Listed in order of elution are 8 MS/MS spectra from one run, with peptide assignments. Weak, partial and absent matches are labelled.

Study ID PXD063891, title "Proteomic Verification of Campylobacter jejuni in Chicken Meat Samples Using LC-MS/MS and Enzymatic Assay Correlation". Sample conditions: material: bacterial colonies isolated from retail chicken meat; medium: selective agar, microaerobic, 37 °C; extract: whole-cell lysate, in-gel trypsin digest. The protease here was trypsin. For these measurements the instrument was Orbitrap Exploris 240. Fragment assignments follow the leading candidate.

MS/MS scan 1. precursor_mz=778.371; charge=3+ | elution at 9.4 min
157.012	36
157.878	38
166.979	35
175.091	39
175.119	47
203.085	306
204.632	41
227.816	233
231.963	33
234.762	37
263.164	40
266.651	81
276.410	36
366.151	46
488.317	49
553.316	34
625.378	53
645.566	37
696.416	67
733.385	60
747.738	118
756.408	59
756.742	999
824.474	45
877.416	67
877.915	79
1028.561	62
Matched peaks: 175.119 -> y1, 488.317 -> y4, 625.378 -> y5, 696.416 -> y6, 824.474 -> y7, 1028.561 -> y9, 877.416 -> y15 2+, 203.085 -> b2, 366.151 -> b3, 175.091 -> a2, 877.915 -> y15 2+ isotope
Ranked matches: {"MAYTLHKDDDDFGQAHTLVR": "90%"}
Modified residues: none; Share of listed intensity explained: 31%; Observed mass: 2332.091 Da

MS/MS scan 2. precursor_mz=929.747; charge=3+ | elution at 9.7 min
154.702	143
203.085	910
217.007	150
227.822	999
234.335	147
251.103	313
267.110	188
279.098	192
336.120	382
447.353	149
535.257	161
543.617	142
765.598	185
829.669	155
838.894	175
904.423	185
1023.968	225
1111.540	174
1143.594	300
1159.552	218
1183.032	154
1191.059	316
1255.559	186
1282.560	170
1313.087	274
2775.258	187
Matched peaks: 535.257 -> y4, 1191.059 -> y21 2+, 279.098 -> b2, 336.120 -> b3, 251.103 -> a2
Ranked matches: {"YDGASM(+15.99)VQLHETVDDGTGTMKMQEK": "35%", "YDGASMVQLHETVDDGTGTM(+15.99)KMQEK": "20%"}
The fragments leave the site open.
Observed mass: 2786.219 Da

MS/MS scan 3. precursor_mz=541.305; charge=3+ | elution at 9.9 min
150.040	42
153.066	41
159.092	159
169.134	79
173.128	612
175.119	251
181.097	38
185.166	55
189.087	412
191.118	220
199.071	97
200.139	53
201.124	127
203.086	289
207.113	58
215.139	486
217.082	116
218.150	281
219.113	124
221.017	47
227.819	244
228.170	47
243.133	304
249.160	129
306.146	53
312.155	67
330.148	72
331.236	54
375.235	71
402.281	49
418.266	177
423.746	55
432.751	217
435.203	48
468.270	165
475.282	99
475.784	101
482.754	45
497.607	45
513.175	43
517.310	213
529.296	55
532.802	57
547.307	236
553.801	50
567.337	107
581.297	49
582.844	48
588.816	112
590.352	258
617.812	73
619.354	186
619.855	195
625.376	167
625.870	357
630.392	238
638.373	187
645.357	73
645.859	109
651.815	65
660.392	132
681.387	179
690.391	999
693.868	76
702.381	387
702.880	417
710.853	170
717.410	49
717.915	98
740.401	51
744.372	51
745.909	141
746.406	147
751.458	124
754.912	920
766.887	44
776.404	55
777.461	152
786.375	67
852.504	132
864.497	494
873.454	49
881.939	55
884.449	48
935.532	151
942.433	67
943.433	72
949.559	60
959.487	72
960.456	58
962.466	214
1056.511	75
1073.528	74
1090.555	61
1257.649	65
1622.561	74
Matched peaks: 175.119 -> y1, 375.235 -> y3, 625.376 -> y5, 740.401 -> y6, 590.352 -> y10 2+, 625.870 -> y11 2+, 690.391 -> y12 2+, 754.912 -> y13 2+, 243.133 -> b2, 681.387 -> y12-H2O 2+, 745.909 -> y13-H2O 2+, 746.406 -> y13-NH3 2+, 864.497 -> b8-H2O, 432.751 -> b8-H2O 2+, 215.139 -> a2
Ranked matches: {"IEEAVALRDHLLSR": "99%"}
Modified residues: none; Share of listed intensity explained: 35%; Observed mass: 1620.893 Da

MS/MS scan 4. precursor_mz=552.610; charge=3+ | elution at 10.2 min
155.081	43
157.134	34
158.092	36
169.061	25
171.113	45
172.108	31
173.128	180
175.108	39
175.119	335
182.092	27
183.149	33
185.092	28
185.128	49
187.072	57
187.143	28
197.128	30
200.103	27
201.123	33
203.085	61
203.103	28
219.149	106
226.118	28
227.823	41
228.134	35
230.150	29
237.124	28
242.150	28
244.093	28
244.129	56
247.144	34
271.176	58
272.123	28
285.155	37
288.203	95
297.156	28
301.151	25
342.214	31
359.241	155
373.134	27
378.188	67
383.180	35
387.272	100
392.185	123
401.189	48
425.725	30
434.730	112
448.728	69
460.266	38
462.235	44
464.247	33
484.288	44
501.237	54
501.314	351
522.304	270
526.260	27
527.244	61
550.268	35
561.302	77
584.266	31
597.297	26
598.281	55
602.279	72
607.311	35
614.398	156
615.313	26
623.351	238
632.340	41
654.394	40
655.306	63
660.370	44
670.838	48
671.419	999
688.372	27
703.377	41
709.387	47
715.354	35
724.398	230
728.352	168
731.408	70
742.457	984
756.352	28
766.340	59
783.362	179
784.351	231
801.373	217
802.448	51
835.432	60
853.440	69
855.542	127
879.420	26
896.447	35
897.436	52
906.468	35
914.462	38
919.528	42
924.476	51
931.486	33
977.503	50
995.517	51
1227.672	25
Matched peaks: 175.119 -> y1, 550.268 -> y8 2+, 670.838 -> y10 2+, 728.352 -> y11 2+, 201.123 -> b2, 158.092 -> y1-NH3, 173.128 -> a2
Ranked matches: {"SIDQLSNFERQYR": "45%"}
Observed mass: 1654.808 Da

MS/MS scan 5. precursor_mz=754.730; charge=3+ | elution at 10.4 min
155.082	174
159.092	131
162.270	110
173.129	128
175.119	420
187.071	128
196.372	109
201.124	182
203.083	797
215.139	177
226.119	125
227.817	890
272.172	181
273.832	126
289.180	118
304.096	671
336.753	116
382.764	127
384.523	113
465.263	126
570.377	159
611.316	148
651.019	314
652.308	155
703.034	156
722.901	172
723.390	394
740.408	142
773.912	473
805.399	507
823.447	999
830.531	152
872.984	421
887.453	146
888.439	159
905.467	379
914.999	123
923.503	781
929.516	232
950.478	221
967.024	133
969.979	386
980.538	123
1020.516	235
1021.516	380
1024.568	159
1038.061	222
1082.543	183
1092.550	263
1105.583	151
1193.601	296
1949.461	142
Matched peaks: 175.119 -> y1, 929.516 -> y8, 465.263 -> y8 2+, 723.390 -> y13 2+, 773.912 -> y14 2+, 823.447 -> y15 2+, 872.984 -> y16 2+, 923.503 -> y17 2+, 304.096 -> b3, 914.999 -> y17-NH3 2+
Ranked matches: {"GMDITVVTTAKTDDEGRALLR": "90%"}
Modified residues: none; Share of listed intensity explained: 33%; Observed mass: 2261.168 Da

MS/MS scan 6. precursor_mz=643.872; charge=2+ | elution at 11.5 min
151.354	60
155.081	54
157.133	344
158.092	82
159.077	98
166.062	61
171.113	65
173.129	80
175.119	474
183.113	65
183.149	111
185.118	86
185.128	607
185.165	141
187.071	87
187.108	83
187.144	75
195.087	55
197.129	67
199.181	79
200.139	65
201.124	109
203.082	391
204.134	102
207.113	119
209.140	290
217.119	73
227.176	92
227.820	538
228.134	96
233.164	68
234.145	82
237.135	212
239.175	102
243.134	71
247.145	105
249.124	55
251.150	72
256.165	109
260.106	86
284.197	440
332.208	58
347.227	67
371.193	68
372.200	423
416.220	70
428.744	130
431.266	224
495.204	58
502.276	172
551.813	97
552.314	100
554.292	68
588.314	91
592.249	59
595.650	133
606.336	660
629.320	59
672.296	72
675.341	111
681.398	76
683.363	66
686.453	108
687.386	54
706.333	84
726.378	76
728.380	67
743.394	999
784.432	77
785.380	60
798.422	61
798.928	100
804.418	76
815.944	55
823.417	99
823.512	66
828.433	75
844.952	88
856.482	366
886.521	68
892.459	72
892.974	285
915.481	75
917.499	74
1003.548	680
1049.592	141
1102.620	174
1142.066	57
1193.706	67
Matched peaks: 175.119 -> y1, 606.336 -> y5, 743.394 -> y6, 372.200 -> y6 2+, 856.482 -> y7, 428.744 -> y7 2+, 1003.548 -> y8, 502.276 -> y8 2+, 1102.620 -> y9, 551.813 -> y9 2+, 185.128 -> b2, 284.197 -> b3, 431.266 -> b4, 158.092 -> y1-NH3, 726.378 -> y6-NH3, 332.208 -> b6-H2O 2+, 157.133 -> a2, 195.087 -> internal-HG, 200.139 -> internal-NI-CO, 228.134 -> internal-NI, 247.145 -> internal-VF, 251.150 -> internal-IH, 552.314 -> y9 2+ isotope
Ranked matches: {"ALVFIHGFNIR": "99%"}
Modified residues: none; Share of listed intensity explained: 50%; Observed mass: 1285.729 Da

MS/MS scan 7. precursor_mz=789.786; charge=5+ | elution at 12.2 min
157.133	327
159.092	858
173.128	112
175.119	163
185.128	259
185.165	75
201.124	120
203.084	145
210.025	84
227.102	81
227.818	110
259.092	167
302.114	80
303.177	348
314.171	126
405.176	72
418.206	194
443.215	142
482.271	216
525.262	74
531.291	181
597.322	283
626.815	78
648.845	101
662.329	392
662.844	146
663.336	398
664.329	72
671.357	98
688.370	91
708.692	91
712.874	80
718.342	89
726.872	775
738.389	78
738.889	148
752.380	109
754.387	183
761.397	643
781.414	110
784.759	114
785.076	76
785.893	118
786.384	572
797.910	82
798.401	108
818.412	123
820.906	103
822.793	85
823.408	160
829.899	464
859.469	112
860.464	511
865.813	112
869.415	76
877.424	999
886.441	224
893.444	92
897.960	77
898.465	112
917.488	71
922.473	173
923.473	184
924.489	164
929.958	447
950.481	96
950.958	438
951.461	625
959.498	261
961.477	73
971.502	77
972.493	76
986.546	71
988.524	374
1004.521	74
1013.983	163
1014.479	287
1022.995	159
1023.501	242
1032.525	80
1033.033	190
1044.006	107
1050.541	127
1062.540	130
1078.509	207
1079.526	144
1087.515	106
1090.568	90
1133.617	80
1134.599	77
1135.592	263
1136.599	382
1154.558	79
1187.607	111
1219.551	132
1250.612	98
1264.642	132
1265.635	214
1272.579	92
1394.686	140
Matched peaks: 175.119 -> y1, 752.380 -> y6, 823.408 -> y7, 922.473 -> y8, 1050.541 -> y9, 1187.607 -> y10, 786.384 -> y14 2+, 829.899 -> y15 2+, 886.441 -> y16 2+, 929.958 -> y17 2+, 1022.995 -> y18 2+, 482.271 -> b4, 597.322 -> b11 2+, 662.844 -> b12 2+, 726.872 -> b13 2+, 877.424 -> b15 2+, 950.958 -> b16 2+, 1044.006 -> b17 2+, 1087.515 -> b18 2+, 986.546 -> y9-CH4SO, 664.329 -> y12-H2O 2+, 754.387 -> y14-CH4SO 2+, 897.960 -> y17-CH4SO 2+, 1013.983 -> y18-H2O 2+, 1014.479 -> y18-NH3 2+, 531.291 -> b10-H2O 2+, 1078.509 -> b18-H2O 2+, 302.114 -> internal-M(+15.99)GP, 159.092 -> immonium W, 898.465 -> y17-CH4SO 2+ isotope, 923.473 -> y8 isotope, 951.461 -> b16 2+ isotope, 1023.501 -> y18 2+ isotope
Ranked matches: {"RLPDSGLRSPNMQWDFWSLSPESAHQVAYLM(+15.99)GPR": "90%"}
Modified residues: oxidation on M31; Share of listed intensity explained: 47%; Observed mass: 3943.894 Da

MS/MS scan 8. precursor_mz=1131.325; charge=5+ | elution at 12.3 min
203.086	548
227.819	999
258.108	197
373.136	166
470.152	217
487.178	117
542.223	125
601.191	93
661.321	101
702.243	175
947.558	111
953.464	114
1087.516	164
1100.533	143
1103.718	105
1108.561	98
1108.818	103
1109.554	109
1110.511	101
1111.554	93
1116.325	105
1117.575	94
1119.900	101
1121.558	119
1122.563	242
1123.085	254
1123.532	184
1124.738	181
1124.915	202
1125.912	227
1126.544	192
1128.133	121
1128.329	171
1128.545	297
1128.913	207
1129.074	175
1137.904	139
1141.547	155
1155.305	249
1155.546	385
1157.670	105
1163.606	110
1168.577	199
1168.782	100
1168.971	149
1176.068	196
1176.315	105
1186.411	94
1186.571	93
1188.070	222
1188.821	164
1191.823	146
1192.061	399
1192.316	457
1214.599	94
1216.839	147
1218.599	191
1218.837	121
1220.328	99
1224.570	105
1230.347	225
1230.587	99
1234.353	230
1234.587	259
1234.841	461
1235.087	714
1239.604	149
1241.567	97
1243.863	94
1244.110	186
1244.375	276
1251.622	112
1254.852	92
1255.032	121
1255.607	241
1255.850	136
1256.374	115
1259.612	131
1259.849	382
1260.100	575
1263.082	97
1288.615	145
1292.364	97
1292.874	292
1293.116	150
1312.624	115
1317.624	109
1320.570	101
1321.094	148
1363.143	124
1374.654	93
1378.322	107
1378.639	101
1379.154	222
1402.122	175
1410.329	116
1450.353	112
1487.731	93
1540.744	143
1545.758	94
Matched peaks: no ion series assigned
Ranked matches: unidentified
Observed mass: 5651.589 Da